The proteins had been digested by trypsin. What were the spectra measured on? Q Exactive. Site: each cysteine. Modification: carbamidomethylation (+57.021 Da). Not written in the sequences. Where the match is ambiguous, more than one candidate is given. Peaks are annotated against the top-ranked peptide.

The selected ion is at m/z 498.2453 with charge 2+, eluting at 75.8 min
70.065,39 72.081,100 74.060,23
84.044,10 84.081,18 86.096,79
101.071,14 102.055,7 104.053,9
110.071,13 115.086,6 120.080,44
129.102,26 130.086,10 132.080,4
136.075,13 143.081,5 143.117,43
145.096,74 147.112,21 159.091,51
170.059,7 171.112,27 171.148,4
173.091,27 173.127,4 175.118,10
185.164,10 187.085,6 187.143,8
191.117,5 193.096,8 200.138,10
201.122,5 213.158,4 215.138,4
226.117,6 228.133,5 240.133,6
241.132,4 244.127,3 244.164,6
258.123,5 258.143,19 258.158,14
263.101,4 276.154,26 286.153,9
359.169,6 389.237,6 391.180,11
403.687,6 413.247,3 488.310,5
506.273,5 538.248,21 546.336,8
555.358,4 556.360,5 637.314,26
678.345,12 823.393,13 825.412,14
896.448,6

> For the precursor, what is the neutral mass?
Neutral mass: 994.476 Da; formula: (m/z − 1.00728) × 2.

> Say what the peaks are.
y1 147.112, y2 276.154, y3 391.180, y4 538.248, y5 637.314, y6 823.393, b2 173.091, b3 359.169, y1-H2O 129.102, y1-NH3 130.086, y2-H2O 258.143, y6-NH3++ 403.687, a1 74.060, a2 145.096, int. AW 258.123, int. WV-CO 258.158, int. FD 263.101, int. WV 286.153, imm(V) 72.081, imm(E-H2O) 84.044, imm(K-NH3) 84.081, imm(E) 102.055, imm(F) 120.080, imm(W) 159.091

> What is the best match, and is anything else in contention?
1) TAWVFDEK: almost certain, 99%

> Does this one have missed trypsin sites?
The peptide contains none.

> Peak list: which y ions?
y1, y2, y3, y4, y5 and y6.

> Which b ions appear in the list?
b2 and b3.